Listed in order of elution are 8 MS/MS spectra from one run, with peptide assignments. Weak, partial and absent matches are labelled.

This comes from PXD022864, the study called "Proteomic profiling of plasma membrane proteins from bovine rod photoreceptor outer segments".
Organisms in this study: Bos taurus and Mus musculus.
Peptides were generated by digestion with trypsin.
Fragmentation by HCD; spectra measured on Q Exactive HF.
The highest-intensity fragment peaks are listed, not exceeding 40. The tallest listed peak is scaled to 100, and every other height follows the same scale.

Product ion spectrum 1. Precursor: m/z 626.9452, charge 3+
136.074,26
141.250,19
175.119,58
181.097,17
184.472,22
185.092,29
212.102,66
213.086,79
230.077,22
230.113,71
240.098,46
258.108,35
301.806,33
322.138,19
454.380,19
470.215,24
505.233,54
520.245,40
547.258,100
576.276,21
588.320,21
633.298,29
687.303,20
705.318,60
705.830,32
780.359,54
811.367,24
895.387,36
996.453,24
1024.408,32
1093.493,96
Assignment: QEPDSAGTPGPHEASQDR
Chance of being right: 90%
Precursor neutral mass: 1877.814 Da
Residues whose order the peaks leave open: Q1-E2, P3-T8, P11-H12, S15-D17
Interpreted peaks: y1 175.119, internal PD-CO 185.092, internal PD 213.086, a2 230.113, b2-H2O 240.098, b2 258.108, y8++ 470.215, y4 505.233, y10++ 547.258, y5 576.276, y6-H2O 687.303, y6 705.318, y16++ 811.367, y9 996.453, y10 1093.493

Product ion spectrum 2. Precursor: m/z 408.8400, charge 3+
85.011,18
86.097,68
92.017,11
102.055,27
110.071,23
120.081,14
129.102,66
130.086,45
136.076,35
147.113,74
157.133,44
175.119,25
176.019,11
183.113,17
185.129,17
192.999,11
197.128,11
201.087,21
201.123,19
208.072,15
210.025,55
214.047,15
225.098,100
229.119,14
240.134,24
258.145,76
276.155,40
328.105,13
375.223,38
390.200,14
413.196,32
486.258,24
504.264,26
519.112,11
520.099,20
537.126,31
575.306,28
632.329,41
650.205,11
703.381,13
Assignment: unknown
Precursor neutral mass: 1223.498 Da

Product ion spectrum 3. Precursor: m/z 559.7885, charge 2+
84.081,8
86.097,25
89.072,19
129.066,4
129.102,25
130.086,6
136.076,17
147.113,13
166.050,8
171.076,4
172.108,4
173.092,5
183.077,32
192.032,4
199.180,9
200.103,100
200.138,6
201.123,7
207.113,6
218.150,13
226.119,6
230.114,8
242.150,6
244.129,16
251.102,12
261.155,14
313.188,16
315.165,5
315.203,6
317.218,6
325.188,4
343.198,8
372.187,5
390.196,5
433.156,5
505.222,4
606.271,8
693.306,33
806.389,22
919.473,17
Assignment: AQIISTDENK
Chance of being right: 99%
Precursor neutral mass: 1117.562 Da
Residues whose order the peaks leave open: A1-Q2
Interpreted peaks: Imm-K-NH3 84.081, Imm-L/I 86.097, y1-H2O 129.102, y1-NH3 130.086, y1 147.113, a2 172.108, b2-NH3 183.077, b2 200.103, internal IS 201.123, internal QI 242.150, y2-NH3 244.129, y2 261.155, b3 313.188, y3-H2O 372.187, y3 390.196, internal STDE 433.156, y4 505.222, y5 606.271, y6 693.306, y7 806.389, y8 919.473

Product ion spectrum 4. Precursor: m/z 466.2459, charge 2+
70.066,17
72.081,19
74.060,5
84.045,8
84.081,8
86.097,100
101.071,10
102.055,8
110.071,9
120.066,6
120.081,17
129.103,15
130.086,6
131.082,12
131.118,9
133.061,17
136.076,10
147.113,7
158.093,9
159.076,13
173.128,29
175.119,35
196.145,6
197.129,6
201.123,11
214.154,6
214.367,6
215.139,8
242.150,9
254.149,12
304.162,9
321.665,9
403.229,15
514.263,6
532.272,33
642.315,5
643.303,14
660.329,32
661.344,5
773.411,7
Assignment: ASLQEVER
Chance of being right: 99%
Precursor neutral mass: 930.477 Da
Residues whose order the peaks leave open: A1-S2
Interpreted peaks: Imm-V 72.081, Imm-E-H2O 84.045, Imm-L/I 86.097, Imm-Q 101.071, Imm-E 102.055, a2 131.082, y1-NH3 158.093, b2 159.076, internal SL-CO 173.128, y1 175.119, internal SL 201.123, internal LQ-CO 214.154, internal LQ 242.150, b3-H2O 254.149, y2 304.162, y5-H2O++ 321.665, y3 403.229, y4-H2O 514.263, y4 532.272, y5-H2O 642.315, y5-NH3 643.303, y5 660.329, y6 773.411

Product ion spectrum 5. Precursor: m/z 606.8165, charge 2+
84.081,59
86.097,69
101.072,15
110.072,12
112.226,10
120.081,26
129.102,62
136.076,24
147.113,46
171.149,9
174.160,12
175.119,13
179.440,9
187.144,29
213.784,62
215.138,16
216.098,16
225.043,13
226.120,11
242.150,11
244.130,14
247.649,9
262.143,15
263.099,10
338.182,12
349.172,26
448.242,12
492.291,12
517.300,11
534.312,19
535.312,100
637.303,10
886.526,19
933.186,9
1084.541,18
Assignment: KDFINFVSDK
Chance of being right: 99%
Precursor neutral mass: 1211.618 Da
Residues whose order the peaks leave open: F3-F6
Interpreted peaks: Imm-K-NH3 84.081, Imm-L/I 86.097, Imm-F 120.081, y1-H2O 129.102, y1 147.113, b2-H2O 226.120, b2 244.130, y2 262.143, y3 349.172, y4 448.242, y9 1084.541

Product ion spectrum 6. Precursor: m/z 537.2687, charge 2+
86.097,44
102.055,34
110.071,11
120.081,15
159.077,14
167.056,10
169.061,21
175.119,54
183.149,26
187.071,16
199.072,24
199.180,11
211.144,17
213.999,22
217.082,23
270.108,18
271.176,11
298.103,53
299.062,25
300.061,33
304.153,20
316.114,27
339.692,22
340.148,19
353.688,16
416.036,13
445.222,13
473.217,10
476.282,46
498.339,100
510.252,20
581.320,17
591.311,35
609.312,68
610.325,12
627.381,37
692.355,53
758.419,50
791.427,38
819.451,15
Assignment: [Acetyl]-GSEMEPLLR
Chance of being right: 99%
Precursor neutral mass: 1072.523 Da
Residues whose order the peaks leave open: G1-S2, P6-L8
Interpreted peaks: Imm-L/I 86.097, Imm-E 102.055, a2 159.077, b2-H2O 169.061, y1 175.119, b2 187.071, y2-NH3 271.176, b3-H2O 298.103, b3 316.114, y4 498.339, y5 627.381, y6 758.419

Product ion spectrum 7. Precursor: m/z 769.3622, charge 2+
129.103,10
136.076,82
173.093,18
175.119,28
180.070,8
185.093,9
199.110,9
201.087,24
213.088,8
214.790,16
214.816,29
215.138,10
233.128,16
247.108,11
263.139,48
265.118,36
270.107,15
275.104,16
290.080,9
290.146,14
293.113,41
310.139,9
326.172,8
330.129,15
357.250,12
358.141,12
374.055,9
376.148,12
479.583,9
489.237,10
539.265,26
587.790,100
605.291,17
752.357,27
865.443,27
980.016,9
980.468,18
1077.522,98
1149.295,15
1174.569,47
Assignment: AEYPPDLFSVEDR
Chance of being right: 99%
Precursor neutral mass: 1536.710 Da
Residues whose order the peaks leave open: A1-E2, S9-E11
Interpreted peaks: Imm-Y 136.076, a2 173.093, y1 175.119, internal PD-CO 185.093, b2 201.087, internal PD 213.088, internal EY-CO 265.118, internal EY-H2O 275.104, y2 290.146, internal EY 293.113, internal PPD 310.139, internal PDL 326.172, y9++ 539.265, y10++ 587.790, y5 605.291, y6 752.357, y7 865.443, y8 980.468, y9 1077.522, y10 1174.569

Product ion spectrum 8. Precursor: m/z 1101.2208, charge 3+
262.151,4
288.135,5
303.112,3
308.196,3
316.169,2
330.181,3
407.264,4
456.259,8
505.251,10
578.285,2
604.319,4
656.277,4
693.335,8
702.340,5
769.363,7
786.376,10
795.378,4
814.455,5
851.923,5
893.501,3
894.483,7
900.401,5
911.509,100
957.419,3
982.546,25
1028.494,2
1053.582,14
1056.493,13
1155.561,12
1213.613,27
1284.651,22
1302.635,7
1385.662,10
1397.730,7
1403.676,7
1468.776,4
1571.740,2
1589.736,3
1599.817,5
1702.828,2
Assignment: FGENHAIMGVVFTWIMALAC[Carbamidomethyl]AAPPLVGWSR
Chance of being right: 99%
Precursor neutral mass: 3300.641 Da
Residues whose order the peaks leave open: F1-A6, P24-L25, G27-W28, S29-R30
Interpreted peaks: y2 262.151, internal TW 288.135, internal AC[Carbamidomethyl]A 303.112, internal PPL 308.196, internal AIM 316.169, internal PPLV 407.264, y8++ 456.259, y4 505.251, b11++ 578.285, y5 604.319, b6 656.277, b13-H2O++ 693.335, b13++ 702.340, b7 769.363, b14-H2O++ 786.376, b14++ 795.378, y7 814.455, b15++ 851.923, y8-H2O 893.501, y8-NH3 894.483, b8 900.401, y8 911.509, b9 957.419, y9 982.546, a10 1028.494, y10 1053.582, b10 1056.493, b11 1155.561, y11 1213.613, y12 1284.651, b12 1302.635, b13-H2O 1385.662, y13 1397.730, b13 1403.676, y14 1468.776, b14-H2O 1571.740, y15 1599.817, b15 1702.828